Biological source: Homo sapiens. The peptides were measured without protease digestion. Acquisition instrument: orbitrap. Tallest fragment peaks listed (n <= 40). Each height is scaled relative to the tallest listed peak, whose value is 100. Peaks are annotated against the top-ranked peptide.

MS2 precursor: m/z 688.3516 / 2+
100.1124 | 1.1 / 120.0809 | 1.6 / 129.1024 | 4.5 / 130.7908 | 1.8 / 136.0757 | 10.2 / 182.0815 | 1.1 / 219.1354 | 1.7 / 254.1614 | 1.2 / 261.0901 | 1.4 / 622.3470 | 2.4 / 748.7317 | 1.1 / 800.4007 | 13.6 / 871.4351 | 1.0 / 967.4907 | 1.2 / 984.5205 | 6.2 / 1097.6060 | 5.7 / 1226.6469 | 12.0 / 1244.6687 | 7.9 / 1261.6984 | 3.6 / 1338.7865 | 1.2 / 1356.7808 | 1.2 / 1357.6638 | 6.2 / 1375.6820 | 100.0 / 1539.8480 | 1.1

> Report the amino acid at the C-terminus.
Methionine, written M.

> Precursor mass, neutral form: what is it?
A neutral mass of 1374.689 Da follows from (m/z − 1.00728) × 2.

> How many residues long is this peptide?
Residue count: 12.

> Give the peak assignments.
b2: 254.1614
b7: 800.4007
b8: 871.4351
b9: 984.5205
b10: 1097.6060
b11: 1226.6469
y2-H2O: 261.0901
b9-NH3: 967.4907

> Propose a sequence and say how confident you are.
RPRSSTDALIEM [near certain]

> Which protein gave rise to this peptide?
Probable E3 ubiquitin-protein ligase HERC1 (HERC1, Q15751), residues 149 to 160.

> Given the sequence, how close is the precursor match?
Error -2.8 ppm vs. calculated m/z 688.3536.

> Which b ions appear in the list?
b2, b7, b8, b9, b10 and b11.